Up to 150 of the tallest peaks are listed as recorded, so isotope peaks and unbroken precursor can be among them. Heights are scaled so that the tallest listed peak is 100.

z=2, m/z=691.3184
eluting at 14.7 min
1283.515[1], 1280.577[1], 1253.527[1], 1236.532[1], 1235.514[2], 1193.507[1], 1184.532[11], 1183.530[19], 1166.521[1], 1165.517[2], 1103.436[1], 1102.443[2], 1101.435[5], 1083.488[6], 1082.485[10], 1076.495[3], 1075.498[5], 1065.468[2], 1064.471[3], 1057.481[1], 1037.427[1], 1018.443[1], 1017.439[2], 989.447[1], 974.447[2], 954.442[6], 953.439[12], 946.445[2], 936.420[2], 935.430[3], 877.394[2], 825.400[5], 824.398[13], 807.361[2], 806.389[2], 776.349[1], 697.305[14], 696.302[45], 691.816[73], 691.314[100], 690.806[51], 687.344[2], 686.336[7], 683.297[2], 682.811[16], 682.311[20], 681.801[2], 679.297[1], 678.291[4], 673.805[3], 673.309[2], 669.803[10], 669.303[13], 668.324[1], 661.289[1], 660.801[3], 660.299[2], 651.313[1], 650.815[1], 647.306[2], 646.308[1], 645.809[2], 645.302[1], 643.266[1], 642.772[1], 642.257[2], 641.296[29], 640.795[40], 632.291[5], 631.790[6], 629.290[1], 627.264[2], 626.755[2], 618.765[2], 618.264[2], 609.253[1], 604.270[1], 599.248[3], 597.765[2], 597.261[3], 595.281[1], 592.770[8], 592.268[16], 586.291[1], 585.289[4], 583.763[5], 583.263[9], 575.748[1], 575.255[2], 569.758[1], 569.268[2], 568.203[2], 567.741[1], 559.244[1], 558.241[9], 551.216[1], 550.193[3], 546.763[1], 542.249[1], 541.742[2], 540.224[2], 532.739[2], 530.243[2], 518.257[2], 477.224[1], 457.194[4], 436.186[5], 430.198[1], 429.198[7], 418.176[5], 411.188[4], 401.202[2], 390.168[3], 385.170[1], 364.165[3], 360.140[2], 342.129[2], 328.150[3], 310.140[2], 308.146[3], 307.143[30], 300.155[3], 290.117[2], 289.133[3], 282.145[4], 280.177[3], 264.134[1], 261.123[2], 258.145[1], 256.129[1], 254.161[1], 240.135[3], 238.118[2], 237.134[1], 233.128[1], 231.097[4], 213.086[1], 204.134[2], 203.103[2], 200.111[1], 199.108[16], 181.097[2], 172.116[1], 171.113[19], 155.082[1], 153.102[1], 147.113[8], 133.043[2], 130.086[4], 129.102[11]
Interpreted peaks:
y1 +K 147.11
y2 +C[+57.0215] 307.14
y3 +E 436.19
y4 +Y 599.25
y5 +P 696.30
y6 +K 824.40
y7 +E 953.44
y7++ 477.22
y8 +E 1082.49
y8++ 541.74
y9 +T 1183.53
y9++ 592.27
y10 +P 1280.58
y10++ 640.80
b2 +TP 199.11
b3 +T 300.16
b4 +E 429.20
b5 +E 558.24
b6 +K 686.34
b8 +PY 946.45
b9 +E 1075.50
b10 +C[+57.0215] 1235.51
b10++ 618.26
y1-H2O 129.10
y1-NH3 130.09
y2-H2O 289.13
y2-NH3 290.12
y3-H2O 418.18
y5-H2O 678.29
y6-H2O 806.39
y7-H2O 935.43
y7-NH3 936.42
y8-H2O 1064.47
y8-H2O++ 532.74
y9-H2O 1165.52
y9-H2O++ 583.26
y10-H2O++ 631.79
b2-H2O 181.10
b3-H2O 282.15
b4-H2O 411.19
b5-H2O 540.22
b6-H2O 668.32
b6-NH3 669.30
b9-H2O 1057.48
a2 171.11
a4 401.20
a5 530.24
precursor-H2O++ 682.31
precursor++ 691.31
int(TE-CO) 203.10
int(TE-H2O) 213.09
int(TE) 231.10
int(PY-CO) 233.13
int(EK-H2O) 240.14
int(EK) 258.15
int(PY) 261.12
int(PTE-H2O) 310.14
int(PTE) 328.15
int(TEE-H2O) 342.13
int(TEE) 360.14
int(PYE) 390.17
int(PTEE) 457.19
int(EKPY) 518.26
int(PYEC[+57.0215]) 550.19
int(PTEEK) 585.29
immonium C(cam) 133.04
a2 13C 172.12
b2 13C 200.11
y2 13C 308.15
b4 13C 430.20
y8++ 13C 542.25
b5 13C 559.24
y9-H2O++ 13C 583.76
int(PTEEK) 13C 586.29
y9++ 13C 592.77
b10++ 13C 618.77
y10-H2O++ 13C 632.29
y10++ 13C 641.30
y5-H2O 13C 679.30
precursor-H2O++ 13C 682.81
b6 13C 687.34
precursor++ 13C 691.82
y5 13C 697.31
y6 13C 825.40
y7 13C 954.44
y8-H2O 13C 1065.47
b9 13C 1076.50
y8 13C 1083.49
y9-H2O 13C 1166.52
y9 13C 1184.53
Likeliest peptide: TPTEEKPYEC[+57.0215]K
Confidence: very strong
Mods: carbamidomethylation on C10 | Elemental formula: C59H92N14O22S | Matched intensity: 82%

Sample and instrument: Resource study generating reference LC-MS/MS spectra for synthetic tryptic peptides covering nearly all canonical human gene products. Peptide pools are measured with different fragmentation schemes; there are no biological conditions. Conditions of this sample: run type: standard. Fragmentation by HCD. No biological sample was used; the peptides were synthesised.